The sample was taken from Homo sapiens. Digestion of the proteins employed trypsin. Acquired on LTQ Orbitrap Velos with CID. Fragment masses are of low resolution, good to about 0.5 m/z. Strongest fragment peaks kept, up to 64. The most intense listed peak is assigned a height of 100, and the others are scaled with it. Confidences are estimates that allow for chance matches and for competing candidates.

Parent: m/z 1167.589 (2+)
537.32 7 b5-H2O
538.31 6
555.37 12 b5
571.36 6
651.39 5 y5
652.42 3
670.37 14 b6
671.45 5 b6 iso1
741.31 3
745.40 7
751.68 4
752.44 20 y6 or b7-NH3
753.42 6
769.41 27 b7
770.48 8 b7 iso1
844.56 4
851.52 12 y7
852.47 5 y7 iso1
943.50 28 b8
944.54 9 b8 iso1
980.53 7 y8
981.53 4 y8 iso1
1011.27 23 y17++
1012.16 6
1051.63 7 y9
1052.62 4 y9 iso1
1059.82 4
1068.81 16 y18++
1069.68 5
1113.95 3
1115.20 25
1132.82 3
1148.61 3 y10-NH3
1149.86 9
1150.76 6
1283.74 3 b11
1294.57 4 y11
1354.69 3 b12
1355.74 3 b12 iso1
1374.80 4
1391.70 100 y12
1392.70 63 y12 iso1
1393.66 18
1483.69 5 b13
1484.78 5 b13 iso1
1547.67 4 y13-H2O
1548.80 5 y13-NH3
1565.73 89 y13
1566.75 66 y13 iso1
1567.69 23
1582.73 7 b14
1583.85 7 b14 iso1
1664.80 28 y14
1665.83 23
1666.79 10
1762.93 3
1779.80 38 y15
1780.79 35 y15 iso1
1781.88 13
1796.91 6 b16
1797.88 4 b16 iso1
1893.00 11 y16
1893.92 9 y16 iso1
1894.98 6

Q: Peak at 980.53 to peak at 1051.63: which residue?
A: For a gap of 71.10, the match is alanine (A), with residue mass 71.04.

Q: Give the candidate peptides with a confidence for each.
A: VVDKIDVC(pam)PENAEVTLTDFR
How sure: 0.90

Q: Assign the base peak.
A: That's y12 at m/z 1391.70, in other words the last 12 residues (PENAEVTLTDFR), charge 1+.

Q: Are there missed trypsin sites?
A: After K4; 1 in total.

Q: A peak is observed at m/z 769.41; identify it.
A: The identity of the m/z 769.41 peak is b7: the first 7 residues (VVDKIDV), charge 1+.

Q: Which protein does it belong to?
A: Cartilage oligomeric matrix protein (COMP, P49747), residues 513 to 532.